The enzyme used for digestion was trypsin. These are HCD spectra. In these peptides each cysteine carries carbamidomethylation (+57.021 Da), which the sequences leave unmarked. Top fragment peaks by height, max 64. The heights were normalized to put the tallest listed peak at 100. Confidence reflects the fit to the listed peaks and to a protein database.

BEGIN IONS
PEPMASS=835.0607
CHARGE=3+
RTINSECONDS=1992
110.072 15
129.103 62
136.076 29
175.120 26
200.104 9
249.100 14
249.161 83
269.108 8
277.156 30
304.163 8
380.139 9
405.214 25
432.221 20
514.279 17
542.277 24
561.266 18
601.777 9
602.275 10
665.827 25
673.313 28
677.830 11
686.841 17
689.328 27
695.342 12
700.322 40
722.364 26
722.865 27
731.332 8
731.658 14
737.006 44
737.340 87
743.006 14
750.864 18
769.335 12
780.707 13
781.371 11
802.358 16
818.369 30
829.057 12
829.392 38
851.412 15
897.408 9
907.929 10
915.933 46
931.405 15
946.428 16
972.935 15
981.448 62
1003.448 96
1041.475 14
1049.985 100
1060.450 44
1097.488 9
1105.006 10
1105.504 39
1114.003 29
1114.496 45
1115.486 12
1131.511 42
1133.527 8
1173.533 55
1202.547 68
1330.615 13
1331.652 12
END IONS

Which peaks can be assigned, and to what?
175.120: y1 +R, 304.163: y2 +E, 432.221: y3 +Q, 561.266: y4 +E, 689.328: y5 +Q, 818.369: y6 +E, 946.428: y7 +Q, 1003.448: y8 +G, 1131.511: y9 +Q, 1202.547: y10 +A, 601.777: y10++, 665.827: y11++ +K, 722.364: y12++ +L, 851.412: y14++ +Q(+0.98)E, 915.933: y15++ +E, 981.448: y16++ +M, 1049.985: y17++ +H, 700.322: y17+++, 1114.003: y18++ +Q, 743.006: y18+++, 780.707: y19+++ +I, 277.156: b2 +YI, 405.214: b3 +Q, 542.277: b4 +H, 673.313: b5 +M, 802.358: b6 +E, 931.405: b7 +Q(+0.98), 1060.450: b8 +E, 1173.533: b9 +L, 686.841: b11++ +KA, 750.864: b12++ +Q, 907.929: b15++ +GQE, 1114.496: y9-NH3, 972.935: y16-NH3++, 1041.475: y17-NH3++, 1105.006: y18-H2O++, 1105.504: y18-NH3++, 677.830: b11-H2O++, 249.161: a2, 514.279: a4, 829.057: prec-H2O+++, 829.392: prec-NH3+++, 200.104: internal-AQ, 269.108: internal-HM, 110.072: H immonium, 136.076: Y immonium, 602.275: y10++ M+1, 722.865: y12++ M+1

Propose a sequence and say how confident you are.
- YIQHMEQ(+0.98)ELKAQGQEQEQER (prob. 99%)